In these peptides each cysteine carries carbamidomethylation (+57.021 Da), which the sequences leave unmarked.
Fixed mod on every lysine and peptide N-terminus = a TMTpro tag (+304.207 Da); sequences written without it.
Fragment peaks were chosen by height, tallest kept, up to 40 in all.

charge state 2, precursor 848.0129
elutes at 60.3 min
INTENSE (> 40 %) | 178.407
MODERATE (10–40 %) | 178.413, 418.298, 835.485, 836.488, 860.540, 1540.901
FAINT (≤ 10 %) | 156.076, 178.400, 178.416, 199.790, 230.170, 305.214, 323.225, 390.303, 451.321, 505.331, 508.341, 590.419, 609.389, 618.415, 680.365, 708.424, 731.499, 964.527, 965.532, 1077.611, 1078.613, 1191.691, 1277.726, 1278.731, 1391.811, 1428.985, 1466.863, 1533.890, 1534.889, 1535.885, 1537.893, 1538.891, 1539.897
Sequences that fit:
1. ISILEPETGK (0.99)
Modified residues: only the fixed ones | Elemental formula: C64[13C]14H133N13[15N]4O23 | Matched intensity: 30% | Backbone bonds with an ion: 8 of 9 | Protein: Envoplakin (EVPL, Q92817)
Assignments: 835.49 = y5 | 860.54 = b5 | 418.30 = b1 | 305.21 = cleaved tag | 505.33 = b2 | 618.42 = b3 | 731.50 = b4 | 390.30 = a1 | 508.34 = y2 | 609.39 = y3 | 965.53 = y6 isotope | 964.53 = y6 | 451.32 = y1 | 590.42 = a3 | 1277.73 = y9 | 1077.61 = y7

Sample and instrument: The analysed material came from Homo sapiens. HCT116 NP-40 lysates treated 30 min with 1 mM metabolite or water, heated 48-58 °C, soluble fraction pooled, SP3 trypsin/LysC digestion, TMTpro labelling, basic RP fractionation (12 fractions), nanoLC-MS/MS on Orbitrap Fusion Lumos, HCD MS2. The digestion used trypsin. The measurements used Orbitrap Fusion Lumos as the mass spectrometer and HCD for fragmentation.